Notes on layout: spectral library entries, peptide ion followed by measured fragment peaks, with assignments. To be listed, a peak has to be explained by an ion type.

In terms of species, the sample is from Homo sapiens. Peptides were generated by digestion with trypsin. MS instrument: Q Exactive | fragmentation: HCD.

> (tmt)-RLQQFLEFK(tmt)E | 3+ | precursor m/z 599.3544
120.081 , 88 "imm. F"
193.639 , 14 "b1++"
230.170 , 100 "cleaved tag"
305.697 , 15 "b3-NH3++"
314.210 , 18 "b3++"
369.726 , 14 "b4-NH3++"
378.240 , 42 "b4++"
451.774 , 52 "b5++"
482.328 , 25 "b2-NH3"
499.355 , 23 "b2"
505.317 , 48 "y2"
508.317 , 26 "b6++"
572.837 , 58 "b7++"
593.680 , 12 "parent-NH3+++"
610.387 , 41 "b3-NH3"
627.415 , 18 "b3"
634.378 , 12 "y3-H2O"
652.387 , 71 "y3"
738.446 , 45 "b4-NH3"
755.474 , 24 "b4"
763.419 , 20 "y4-H2O"
781.430 , 75 "y4"
874.545 , 20 "a5"
885.517 , 27 "b5-NH3"
894.513 , 32 "y5"
902.541 , 22 "b5"
987.629 , 11 "a6"
998.595 , 9 "b6-NH3"
1015.627 , 9 "b6"
1041.584 , 14 "y6"
1116.671 , 12 "a7"
1127.645 , 9 "b7-NH3"
1144.671 , 27 "b7"
1291.732 , 11 "b8"
Probability: 0.99

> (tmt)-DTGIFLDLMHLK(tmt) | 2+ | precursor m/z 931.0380
120.081 , 7 "imm. F"
230.171 , 86 "cleaved tag"
345.198 , 36 "b1"
376.276 , 82 "y1"
418.251 , 7 "a2"
446.246 , 13 "b2"
489.361 , 38 "y2"
503.268 , 32 "b3"
588.357 , 32 "a4"
616.351 , 47 "b4"
626.420 , 45 "y3"
757.462 , 15 "y4"
763.422 , 38 "b5"
870.543 , 28 "y5"
876.506 , 20 "b6"
985.578 , 6 "y6"
991.531 , 100 "b7"
1104.618 , 43 "b8"
1235.656 , 30 "b9"
1245.726 , 14 "y8"
1372.712 , 7 "b10"
1516.878 , 6 "y11"
Probability: 0.99

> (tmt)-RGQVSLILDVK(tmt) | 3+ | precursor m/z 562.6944
230.170 , 88 "cleaved tag"
370.224 , 9 "b5-H2O++"
376.275 , 100 "y1"
379.229 , 56 "b5++"
426.767 , 10 "b6-H2O++"
435.771 , 48 "b6++"
475.344 , 63 "y2"
492.313 , 22 "b7++"
554.326 , 10 "b3-NH3"
590.371 , 63 "y3"
606.374 , 23 "b9++"
703.456 , 46 "y4"
739.441 , 10 "b5-H2O"
740.427 , 10 "b5-NH3"
757.452 , 18 "b5"
816.540 , 11 "y5"
842.542 , 22 "a6"
870.535 , 28 "b6"
955.621 , 12 "a7"
983.619 , 10 "b7"
1211.727 , 8 "b9"
Probability: 0.99

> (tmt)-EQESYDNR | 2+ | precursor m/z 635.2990
136.076 , 4 "imm. Y"
158.093 , 3 "y1-NH3"
175.119 , 25 "y1"
230.170 , 29 "cleaved tag"
258.109 , 3 "int QE"
272.135 , 30 "y2-NH3"
289.162 , 100 "y2"
331.218 , 7 "a1"
359.213 , 19 "b1"
487.271 , 8 "b2"
588.320 , 15 "a3"
616.315 , 17 "b3"
654.285 , 8 "y5"
703.346 , 4 "b4"
981.435 , 41 "b6"
Probability: 0.98

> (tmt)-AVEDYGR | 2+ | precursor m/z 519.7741
136.076 , 27 "imm. Y"
157.108 , 2 "y1-H2O"
158.092 , 23 "y1-NH3"
175.119 , 37 "y1"
215.114 , 12 "y2-NH3"
221.093 , 2 "int YG"
230.170 , 34 "cleaved tag"
232.140 , 6 "y2"
273.212 , 13 "a1"
301.207 , 30 "b1"
344.146 , 7 "int VED"
372.281 , 5 "a2"
378.177 , 11 "y3-NH3"
395.204 , 100 "y3"
400.275 , 16 "b2"
493.204 , 2 "y4-NH3"
501.323 , 2 "a3"
510.233 , 9 "y4"
529.319 , 18 "b3"
639.272 , 2 "y5"
644.345 , 98 "b4"
738.343 , 7 "y6"
779.414 , 2 "a5"
807.409 , 5 "b5"
864.429 , 3 "b6"
Probability: 0.99

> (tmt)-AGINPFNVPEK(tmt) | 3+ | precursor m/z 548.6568
120.080 , 4 "imm. F"
199.106 , 3 "int PE-CO"
217.134 , 11 "int PF-CO"
227.103 , 2 "int PE"
230.170 , 25 "cleaved tag"
245.128 , 3 "int PF"
262.119 , 2 "int FN"
273.213 , 2 "a1"
301.208 , 4 "b1"
301.690 , 12 "y3++"
358.229 , 15 "b2"
359.172 , 11 "int NPF"
376.276 , 35 "y1"
443.318 , 11 "a3"
471.314 , 23 "b3"
487.308 , 3 "y2-H2O"
505.319 , 20 "y2"
557.361 , 8 "a4"
584.356 , 6 "y3-H2O"
585.357 , 100 "b4"
602.372 , 62 "y3"
682.414 , 2 "b5"
701.442 , 4 "y4"
801.486 , 3 "a6"
815.483 , 3 "y5"
829.479 , 4 "b6"
915.528 , 2 "a7"
943.522 , 9 "b7"
Probability: 0.99